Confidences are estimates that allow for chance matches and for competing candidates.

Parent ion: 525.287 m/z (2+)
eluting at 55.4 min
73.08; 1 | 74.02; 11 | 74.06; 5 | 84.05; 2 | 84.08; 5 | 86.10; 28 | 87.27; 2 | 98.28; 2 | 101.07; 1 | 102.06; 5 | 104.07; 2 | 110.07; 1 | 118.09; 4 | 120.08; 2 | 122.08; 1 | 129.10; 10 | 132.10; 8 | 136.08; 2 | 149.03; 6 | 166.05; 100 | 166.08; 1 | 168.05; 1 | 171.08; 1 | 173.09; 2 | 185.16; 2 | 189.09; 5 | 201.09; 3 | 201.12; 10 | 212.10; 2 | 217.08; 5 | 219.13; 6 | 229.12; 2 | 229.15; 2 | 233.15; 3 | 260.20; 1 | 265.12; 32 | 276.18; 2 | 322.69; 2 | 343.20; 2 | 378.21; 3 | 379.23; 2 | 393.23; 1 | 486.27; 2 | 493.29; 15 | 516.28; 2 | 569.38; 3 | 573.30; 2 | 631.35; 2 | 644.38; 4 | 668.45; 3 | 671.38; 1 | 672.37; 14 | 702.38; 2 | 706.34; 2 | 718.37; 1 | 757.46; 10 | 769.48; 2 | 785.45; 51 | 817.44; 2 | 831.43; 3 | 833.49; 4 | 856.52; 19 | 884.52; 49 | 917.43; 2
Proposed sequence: SELRSVLVM[Oxidation]
Probability correct: 99%
Modifications: oxidation on M9; Chemical formula: C44H80N12O15S; Calculated mass: 1048.5587 Da; Share of listed intensity explained: 74%; Bond coverage: 6 of 8; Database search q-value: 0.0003; Protein: Membrane-associated tyrosine- and threonine-specific cdc2-inhibitory kinase (PKMYT1, Q99640); Protein positions: 330-338; Organism: Homo sapiens; Precursor neutral mass: 1048.559 Da; Residues whose order the peaks leave open: S1-E2, L3-R4
Explained peaks:
84.05 → Imm-E-18
86.10 → Imm-L/I
102.06 → Imm-E
166.05 → y1
189.09 → a2
201.12 → y2-64
217.08 → b2
265.12 → y2
378.21 → y3
393.23 → b7^2+
486.27 → b4
493.29 → precursor-64^2+
516.28 → precursor-18^2+
573.30 → b5
672.37 → b6
757.46 → a7
785.45 → b7
833.49 → y7
856.52 → a8
884.52 → b8

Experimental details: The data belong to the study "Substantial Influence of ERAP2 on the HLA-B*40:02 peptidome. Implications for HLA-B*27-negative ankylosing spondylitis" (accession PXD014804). Origin (species): Homo sapiens. Recorded for this sample: strain: HMy2.C1R transfected with HLA-B*40:02; material: B lymphoblastoid cells; extract: HLA class I-bound peptides (W6/32 immunoaffinity, acid elution). These peptides were analyzed without prior protease digestion. Fragment spectra were generated by HCD and measured on Q Exactive.